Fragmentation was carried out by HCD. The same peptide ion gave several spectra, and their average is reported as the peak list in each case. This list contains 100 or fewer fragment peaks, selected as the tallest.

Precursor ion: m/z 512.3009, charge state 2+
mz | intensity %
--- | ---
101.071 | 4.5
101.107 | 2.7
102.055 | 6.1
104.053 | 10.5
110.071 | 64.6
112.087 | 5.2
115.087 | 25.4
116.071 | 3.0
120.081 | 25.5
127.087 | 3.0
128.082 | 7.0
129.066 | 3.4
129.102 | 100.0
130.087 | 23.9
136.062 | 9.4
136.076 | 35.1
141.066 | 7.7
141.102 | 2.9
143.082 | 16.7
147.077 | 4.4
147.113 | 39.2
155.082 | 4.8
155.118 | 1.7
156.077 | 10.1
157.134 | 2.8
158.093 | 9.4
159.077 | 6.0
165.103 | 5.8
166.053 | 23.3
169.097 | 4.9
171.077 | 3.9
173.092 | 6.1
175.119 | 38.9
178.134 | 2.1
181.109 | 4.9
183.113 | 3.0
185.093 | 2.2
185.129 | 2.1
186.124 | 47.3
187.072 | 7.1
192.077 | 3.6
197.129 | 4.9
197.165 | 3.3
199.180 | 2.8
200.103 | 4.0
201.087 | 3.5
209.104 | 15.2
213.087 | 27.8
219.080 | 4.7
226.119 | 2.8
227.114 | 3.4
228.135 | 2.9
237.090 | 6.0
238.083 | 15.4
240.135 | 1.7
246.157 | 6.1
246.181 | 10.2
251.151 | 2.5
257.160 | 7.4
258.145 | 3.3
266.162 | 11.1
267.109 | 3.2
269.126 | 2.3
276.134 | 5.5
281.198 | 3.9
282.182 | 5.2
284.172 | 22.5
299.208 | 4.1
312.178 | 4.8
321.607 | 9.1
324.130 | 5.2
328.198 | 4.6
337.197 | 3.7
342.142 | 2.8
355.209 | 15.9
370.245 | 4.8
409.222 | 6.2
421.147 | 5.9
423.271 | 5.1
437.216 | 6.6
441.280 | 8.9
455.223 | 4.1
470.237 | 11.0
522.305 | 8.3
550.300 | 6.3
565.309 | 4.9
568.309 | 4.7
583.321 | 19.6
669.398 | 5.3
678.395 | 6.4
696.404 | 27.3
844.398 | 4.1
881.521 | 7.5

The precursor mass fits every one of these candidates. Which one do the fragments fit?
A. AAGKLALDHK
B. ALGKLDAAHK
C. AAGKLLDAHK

The peptide is AAGKLLDAHK (C). Looking at matched b and y ions, we get 9 for A, 6 for B and 12 for C.

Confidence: 0.99
Annotated peaks:
101.107 → imm. K
110.071 → imm. H
115.087 → a2
129.102 → y1-H2O
130.087 → y1-NH3
143.082 → b2
147.113 → y1
200.103 → b3
257.160 → int. AGK
266.162 → y2-H2O
284.172 → y2
299.208 → int. GKL
324.130 → int. DAH
328.198 → b4
337.197 → y3-H2O
355.209 → y3
370.245 → int. AGKL
423.271 → b5-H2O
437.216 → int. LDAH
441.280 → b5
470.237 → y4
565.309 → y5-H2O
583.321 → y5
669.398 → b7
678.395 → y6-H2O
696.404 → y6
881.521 → y8